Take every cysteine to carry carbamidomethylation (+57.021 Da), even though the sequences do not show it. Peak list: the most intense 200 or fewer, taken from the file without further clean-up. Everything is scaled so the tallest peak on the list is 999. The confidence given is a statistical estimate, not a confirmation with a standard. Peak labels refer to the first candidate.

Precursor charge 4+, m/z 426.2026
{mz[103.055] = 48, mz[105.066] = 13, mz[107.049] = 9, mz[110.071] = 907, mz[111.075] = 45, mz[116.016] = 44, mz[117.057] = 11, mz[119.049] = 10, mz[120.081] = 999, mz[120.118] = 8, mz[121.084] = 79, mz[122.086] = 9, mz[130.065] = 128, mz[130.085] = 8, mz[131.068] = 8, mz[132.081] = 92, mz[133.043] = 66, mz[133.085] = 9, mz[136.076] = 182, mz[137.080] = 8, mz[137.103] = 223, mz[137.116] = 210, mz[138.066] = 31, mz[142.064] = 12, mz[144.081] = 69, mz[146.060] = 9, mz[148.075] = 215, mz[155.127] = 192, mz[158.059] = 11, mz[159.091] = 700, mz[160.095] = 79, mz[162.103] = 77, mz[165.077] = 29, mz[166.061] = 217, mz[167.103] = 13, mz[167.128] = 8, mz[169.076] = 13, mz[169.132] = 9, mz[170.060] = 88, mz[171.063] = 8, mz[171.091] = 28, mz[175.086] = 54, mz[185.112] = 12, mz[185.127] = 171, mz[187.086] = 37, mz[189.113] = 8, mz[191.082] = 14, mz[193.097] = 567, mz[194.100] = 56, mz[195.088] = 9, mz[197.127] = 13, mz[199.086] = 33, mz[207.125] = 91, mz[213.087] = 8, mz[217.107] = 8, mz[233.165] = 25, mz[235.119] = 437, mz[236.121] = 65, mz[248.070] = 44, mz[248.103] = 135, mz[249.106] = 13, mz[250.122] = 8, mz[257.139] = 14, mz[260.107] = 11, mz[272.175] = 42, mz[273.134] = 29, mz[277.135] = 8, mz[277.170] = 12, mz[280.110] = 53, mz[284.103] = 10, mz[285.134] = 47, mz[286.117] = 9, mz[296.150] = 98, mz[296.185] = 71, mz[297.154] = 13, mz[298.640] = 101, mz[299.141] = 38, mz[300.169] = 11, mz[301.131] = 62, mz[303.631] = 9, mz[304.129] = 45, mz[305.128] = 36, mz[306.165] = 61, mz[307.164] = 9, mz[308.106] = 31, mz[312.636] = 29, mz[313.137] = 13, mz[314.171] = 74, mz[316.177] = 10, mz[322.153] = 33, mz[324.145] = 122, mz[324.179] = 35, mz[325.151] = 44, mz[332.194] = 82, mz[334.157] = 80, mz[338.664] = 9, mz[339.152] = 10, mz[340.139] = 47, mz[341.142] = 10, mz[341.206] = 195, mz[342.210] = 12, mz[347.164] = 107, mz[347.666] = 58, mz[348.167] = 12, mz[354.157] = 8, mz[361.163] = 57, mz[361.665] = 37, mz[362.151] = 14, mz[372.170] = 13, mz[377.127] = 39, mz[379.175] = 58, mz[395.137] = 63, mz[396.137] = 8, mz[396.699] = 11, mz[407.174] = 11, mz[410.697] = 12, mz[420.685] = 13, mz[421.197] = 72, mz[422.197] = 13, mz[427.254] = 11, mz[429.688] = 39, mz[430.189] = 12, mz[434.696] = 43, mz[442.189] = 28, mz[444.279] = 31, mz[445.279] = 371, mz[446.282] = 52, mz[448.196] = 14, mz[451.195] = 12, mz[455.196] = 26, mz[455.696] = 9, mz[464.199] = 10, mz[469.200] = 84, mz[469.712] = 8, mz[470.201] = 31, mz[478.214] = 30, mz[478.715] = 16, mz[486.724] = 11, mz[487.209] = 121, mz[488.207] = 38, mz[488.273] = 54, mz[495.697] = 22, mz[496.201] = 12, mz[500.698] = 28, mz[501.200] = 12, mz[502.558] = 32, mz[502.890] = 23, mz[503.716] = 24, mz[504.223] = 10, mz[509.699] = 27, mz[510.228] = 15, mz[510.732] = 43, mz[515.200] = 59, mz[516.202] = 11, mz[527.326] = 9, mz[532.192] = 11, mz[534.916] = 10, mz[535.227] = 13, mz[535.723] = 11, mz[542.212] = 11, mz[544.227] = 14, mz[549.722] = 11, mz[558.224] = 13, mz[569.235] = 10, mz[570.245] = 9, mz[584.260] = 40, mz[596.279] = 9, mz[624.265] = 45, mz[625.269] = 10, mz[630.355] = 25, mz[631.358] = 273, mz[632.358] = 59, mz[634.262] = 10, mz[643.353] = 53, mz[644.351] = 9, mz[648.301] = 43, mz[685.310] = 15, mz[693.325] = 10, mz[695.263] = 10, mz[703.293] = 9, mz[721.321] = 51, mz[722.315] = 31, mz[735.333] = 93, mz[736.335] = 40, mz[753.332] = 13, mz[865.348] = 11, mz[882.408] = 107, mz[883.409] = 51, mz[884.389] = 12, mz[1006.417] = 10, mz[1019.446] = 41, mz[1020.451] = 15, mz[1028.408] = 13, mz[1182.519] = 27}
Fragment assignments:
ion	m/z
y(1)+	155.127
y(2)+	341.206
y(3)+	488.273
y(4)+	648.301
y(5)+	735.333
y(6)+	882.408
y(7)+	1019.446
y(7)++	510.228
y(8)+	1182.519
y(10)++	753.332
y(10)+++	502.558
y(11)+++	534.916
b(2)+	197.127
b(6)++	410.697
y(1)-H2O+	137.116
y(2)-NH3+	324.179
b(3)-H2O+	316.177
a(2)+	169.132
FSC-H2O internal	377.127
FSC internal	395.137
PHW internal	421.197
YHF internal	448.196
HWY internal	487.209
HFSC internal	532.192
YHFS internal	535.227
PHWY internal	584.260
HWYH internal	624.265
PHWYH internal	721.321
immonium H	110.071
immonium F	120.081
immonium C(cam)	133.043
immonium Y	136.076
immonium W	159.091
immonium H isotope	111.075
immonium F isotope	121.084
immonium Y isotope	137.080
immonium W isotope	160.095
y(2)+ isotope	342.210
FSC internal isotope	396.137
PHW internal isotope	422.197
y(10)+++ isotope	502.890
HWYH internal isotope	625.269
y(5)+ isotope	736.335
y(6)+ isotope	883.409
y(7)+ isotope	1020.451
Leading candidate: VPHWYHFSCFWK(+8) (98%)
Mods: a heavy SILAC label on K12 | Chemical formula: C79[13C]6H104N18[15N]2O16S | Calculated monoisotopic mass: 1700.7802 Da | Precursor error: +0.6 ppm | Bond coverage: 10 of 11 | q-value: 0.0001 | Protein: Poly [ADP-ribose] polymerase 1 (PARP1, P09874) | Protein's organism: Homo sapiens | Measured neutral mass: 1700.781 Da | Stretches of unproven order: H3-W4

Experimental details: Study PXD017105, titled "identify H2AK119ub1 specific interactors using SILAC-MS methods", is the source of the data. The specimen is from Homo sapiens. Experimental condition: strain: HEK293T; material: nuclear extract pull-down; extract: mononucleosome pull-down, in-gel digest; bait: H2AK119ub1 mononucleosome and unmodified H2A mononucleosome mixed. Proteins were subjected to digestion with trypsin. Fragmentation by HCD; spectra measured on Q Exactive.